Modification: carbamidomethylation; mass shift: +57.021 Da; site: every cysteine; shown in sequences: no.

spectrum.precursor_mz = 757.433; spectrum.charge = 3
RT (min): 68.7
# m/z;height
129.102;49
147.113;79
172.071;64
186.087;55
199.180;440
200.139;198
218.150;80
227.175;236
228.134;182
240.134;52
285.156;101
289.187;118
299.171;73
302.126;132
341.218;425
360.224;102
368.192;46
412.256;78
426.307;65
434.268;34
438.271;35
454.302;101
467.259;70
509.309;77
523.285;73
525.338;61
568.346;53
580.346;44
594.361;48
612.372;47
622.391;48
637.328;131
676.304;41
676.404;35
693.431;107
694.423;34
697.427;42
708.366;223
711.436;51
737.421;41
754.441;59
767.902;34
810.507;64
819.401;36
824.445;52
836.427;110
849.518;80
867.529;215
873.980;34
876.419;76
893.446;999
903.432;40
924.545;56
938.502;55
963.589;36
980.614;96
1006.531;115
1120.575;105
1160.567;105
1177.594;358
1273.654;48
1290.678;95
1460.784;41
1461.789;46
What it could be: {"IINIASVVGLIGNIGQANYAAAK": "99%"}
Modifications: none
Bonds covered: 21 of 22
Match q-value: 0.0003
Residues whose order the peaks leave open: none
Fragment matches:
129.102	y1-H2O
147.113	y1
172.071	internal GN
186.087	internal GQ
199.180	a2
200.139	y2-H2O
218.150	y2
227.175	b2
228.134	internal IN
285.156	internal IGN
289.187	y3
299.171	internal NIA
341.218	b3
360.224	y4
412.256	internal INIA
426.307	a4
454.302	b4
523.285	y5
525.338	b5
594.361	b6-H2O
612.372	b6
637.328	y6
693.431	b7-H2O
708.366	y7
711.436	b7
810.507	b8
819.401	y8-NH3
836.427	y8
849.518	b9-H2O
867.529	b9
876.419	y9-NH3
893.446	y9
963.589	b10-NH3
980.614	b10
1006.531	y10
1120.575	y11
1160.567	y12-NH3
1177.594	y12
1273.654	y13-NH3
1290.678	y13
1460.784	y15
1461.789	y15 M+1

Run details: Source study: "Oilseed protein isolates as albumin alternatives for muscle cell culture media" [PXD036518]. Sample conditions: organism: Brassica napus; material: rapeseed protein isolate; extract: alkaline extraction, acid precipitation, soluble at pH 7.2, ultrafiltration 3 kDa. Proteolytic enzyme: trypsin. These are HCD spectra acquired on Orbitrap Exploris 480.